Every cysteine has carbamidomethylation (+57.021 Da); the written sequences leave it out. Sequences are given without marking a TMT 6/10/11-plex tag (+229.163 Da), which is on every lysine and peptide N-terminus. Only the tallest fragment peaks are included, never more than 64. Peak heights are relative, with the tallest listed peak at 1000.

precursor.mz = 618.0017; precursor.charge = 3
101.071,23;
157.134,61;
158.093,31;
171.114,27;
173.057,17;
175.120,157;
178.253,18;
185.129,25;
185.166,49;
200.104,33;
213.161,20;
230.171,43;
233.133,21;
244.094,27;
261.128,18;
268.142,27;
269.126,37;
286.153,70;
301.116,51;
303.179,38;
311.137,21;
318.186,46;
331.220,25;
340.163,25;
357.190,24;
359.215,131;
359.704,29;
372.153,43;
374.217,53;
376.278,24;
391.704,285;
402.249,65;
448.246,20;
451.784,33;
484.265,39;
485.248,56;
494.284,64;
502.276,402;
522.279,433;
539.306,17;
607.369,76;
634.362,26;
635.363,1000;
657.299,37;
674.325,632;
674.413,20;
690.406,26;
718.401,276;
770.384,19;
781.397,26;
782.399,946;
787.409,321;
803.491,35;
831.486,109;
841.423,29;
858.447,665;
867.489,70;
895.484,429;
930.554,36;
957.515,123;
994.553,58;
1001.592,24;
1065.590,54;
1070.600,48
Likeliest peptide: EYLM[Oxidation]LVALGDQAQR, probability 99%
Modified residues: oxidation on M4
Share of listed intensity explained: 90%
Cleavages seen: 12 of 13
From protein: Histidine--tRNA ligase (hisS, B8FQR7)
Protein positions: 327-340
Organism: Desulfitobacterium hafniense
Neutral mass: 1850.983 Da
Residues whose order the peaks leave open: G9-D10
Assigned peaks: 101.071 (immonium Q) | 157.134 (internal AL-CO) | 158.093 (y_1-NH3) | 171.114 (internal VA) | 173.057 (internal GD) | 175.120 (y_1) | 185.129 (internal AL) | 185.166 (internal LV-CO) | 200.104 (internal QA) | 213.161 (internal LV) | 230.171 (tag ion) | 233.133 (internal LM[Oxidation]-CO) | 244.094 (internal DQ) | 261.128 (internal LM[Oxidation]) | 286.153 (y_2-NH3) | 301.116 (internal GDQ) | 303.179 (y_2) | 331.220 (a_1) | 357.190 (y_3-NH3) | 359.215 (b_1) | 372.153 (internal GDQA) | 374.217 (y_3) | 484.265 (y_4-H2O) | 485.248 (y_4-NH3) | 494.284 (a_2) | 502.276 (y_4) | 522.279 (b_2) | 607.369 (a_3) | 635.363 (b_3) | 657.299 (y_6-NH3) | 674.325 (y_6) | 718.401 (b_4-CH4SO) | 770.384 (y_7-NH3) | 782.399 (b_4) | 787.409 (y_7) | 831.486 (b_5-CH4SO) | 841.423 (y_8-NH3) | 858.447 (y_8) | 867.489 (a_5) | 895.484 (b_5) | 930.554 (b_6-CH4SO) | 957.515 (y_9) | 994.553 (b_6) | 1001.592 (b_7-CH4SO) | 1065.590 (b_7) | 1070.600 (y_10)

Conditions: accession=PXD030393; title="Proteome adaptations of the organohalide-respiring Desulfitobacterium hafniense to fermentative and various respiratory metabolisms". The specimen is from Desulfitobacterium hafniense DCB-2. Sample details: strain: DCB-2; material: cells; extract: OFF-Gel peptide fraction; fraction: 01. Proteins were cut into peptides with trypsin. MS instrument: Orbitrap Fusion Lumos | fragmentation: HCD.